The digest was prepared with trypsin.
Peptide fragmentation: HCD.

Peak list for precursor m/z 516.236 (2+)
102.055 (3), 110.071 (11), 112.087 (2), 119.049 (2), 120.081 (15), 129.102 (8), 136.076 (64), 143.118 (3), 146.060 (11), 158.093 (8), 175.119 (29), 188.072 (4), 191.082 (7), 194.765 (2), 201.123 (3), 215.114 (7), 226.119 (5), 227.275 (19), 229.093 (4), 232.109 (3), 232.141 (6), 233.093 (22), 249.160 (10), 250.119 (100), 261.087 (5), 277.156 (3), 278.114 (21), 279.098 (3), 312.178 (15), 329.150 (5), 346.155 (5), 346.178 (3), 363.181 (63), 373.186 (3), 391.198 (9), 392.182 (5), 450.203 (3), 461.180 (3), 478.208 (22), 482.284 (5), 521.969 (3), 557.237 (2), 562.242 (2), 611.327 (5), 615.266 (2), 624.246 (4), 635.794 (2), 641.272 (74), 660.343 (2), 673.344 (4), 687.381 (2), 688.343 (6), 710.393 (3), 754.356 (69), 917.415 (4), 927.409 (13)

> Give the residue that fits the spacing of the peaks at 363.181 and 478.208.
The distance between the peaks is 115.027, which fits the residue mass of aspartate (D), 115.027.

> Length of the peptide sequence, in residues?
Residue count: 8.

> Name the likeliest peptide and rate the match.
1. NYIYDMGR (secure)

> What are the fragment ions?
R-NH3 immonium = 112.087 | Y immonium = 136.076 | y1-NH3 = 158.093 | y1 = 175.119 | y2-NH3 = 215.114 | y2 = 232.141 | internal YI-CO = 249.160 | a2 = 250.119 | b2-NH3 = 261.087 | internal YI = 277.156 | b2 = 278.114 | internal YD = 279.098 | y3-NH3 = 346.155 | y3 = 363.181 | b3-H2O = 373.186 | b3 = 391.198 | internal IYD = 392.182 | y7-H2O 2+ = 450.203 | y4-NH3 = 461.180 | y4 = 478.208 | y5-NH3 = 624.246 | y5 = 641.272 | y6 = 754.356 | y7 = 917.415

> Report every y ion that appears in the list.
y1, y2, y3, y4, y5, y6 and y7.

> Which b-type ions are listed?
b2 and b3.

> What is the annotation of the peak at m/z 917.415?
m/z: 917.415 | Ion: y7 | Description: the last 7 residues (YIYDMGR), charge 1+